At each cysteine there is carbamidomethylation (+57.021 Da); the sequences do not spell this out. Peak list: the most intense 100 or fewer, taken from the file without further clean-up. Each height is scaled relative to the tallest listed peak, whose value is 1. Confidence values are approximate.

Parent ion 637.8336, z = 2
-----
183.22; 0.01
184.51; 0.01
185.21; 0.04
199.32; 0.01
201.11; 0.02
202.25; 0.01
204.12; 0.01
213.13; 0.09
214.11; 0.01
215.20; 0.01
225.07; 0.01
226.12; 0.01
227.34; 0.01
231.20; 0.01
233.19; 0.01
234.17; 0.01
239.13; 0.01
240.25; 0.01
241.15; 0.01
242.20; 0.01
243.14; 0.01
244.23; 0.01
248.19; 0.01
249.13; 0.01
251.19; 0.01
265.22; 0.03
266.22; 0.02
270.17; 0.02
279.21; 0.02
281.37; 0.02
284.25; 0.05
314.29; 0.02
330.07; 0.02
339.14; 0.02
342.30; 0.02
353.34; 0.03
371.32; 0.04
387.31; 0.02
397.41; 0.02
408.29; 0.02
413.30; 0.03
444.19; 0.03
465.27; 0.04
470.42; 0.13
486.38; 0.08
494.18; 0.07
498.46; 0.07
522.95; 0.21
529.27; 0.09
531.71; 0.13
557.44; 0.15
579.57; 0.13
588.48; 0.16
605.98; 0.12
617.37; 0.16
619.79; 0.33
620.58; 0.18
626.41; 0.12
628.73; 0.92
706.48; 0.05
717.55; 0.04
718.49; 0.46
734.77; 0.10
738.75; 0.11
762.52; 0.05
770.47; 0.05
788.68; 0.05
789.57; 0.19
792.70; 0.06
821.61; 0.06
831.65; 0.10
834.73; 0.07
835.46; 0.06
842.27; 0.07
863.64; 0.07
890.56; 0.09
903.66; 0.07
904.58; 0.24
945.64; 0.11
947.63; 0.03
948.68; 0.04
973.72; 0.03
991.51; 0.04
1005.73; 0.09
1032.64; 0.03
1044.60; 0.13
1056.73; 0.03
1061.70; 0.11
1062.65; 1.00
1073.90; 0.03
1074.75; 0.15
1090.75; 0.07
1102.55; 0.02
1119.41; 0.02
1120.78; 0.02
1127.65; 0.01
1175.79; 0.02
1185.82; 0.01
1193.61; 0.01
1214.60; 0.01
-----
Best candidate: VIGTDYDNIVR[+10.0083]
Chance of being right: 0.99
Chemical formula: C49[13C]6H89N11[15N]4O19; Precursor mass error: -1.2 ppm; Bond coverage: 9 of 10; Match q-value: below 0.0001; From protein: UDP-N-acetylglucosamine 2-epimerase (non-hydrolyzing) (capP, A0A0H3KDG3); Position in protein: 326-336; Neutral mass: 1273.653 Da
Ions assigned:
- b(2), 213.13
- y(2), 284.25
- b(4)-H2O, 353.34
- b(4), 371.32
- y(3), 397.41
- b(5), 486.38
- y(9)-H2O++, 522.95
- y(10)-H2O++, 579.57
- y(10)++, 588.48
- y(5), 626.41
- precursor-H2O++, 628.73
- y(6), 789.57
- y(7), 904.58
- b(9)-H2O, 973.72
- b(9), 991.51
- y(8), 1005.73
- y(9)-H2O, 1044.60
- y(9), 1062.65
- b(10), 1090.75

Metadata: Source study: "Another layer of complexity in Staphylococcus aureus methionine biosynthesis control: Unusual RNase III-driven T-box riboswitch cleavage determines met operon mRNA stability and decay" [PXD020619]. The analysed material came from Staphylococcus aureus subsp. aureus str. Newman. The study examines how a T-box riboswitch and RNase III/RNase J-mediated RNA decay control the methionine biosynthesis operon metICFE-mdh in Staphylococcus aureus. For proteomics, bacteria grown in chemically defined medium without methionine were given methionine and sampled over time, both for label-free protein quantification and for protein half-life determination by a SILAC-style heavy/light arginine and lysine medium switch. Digestion: trypsin. Fragments were measured at unit resolution, so match them within 0.5 m/z.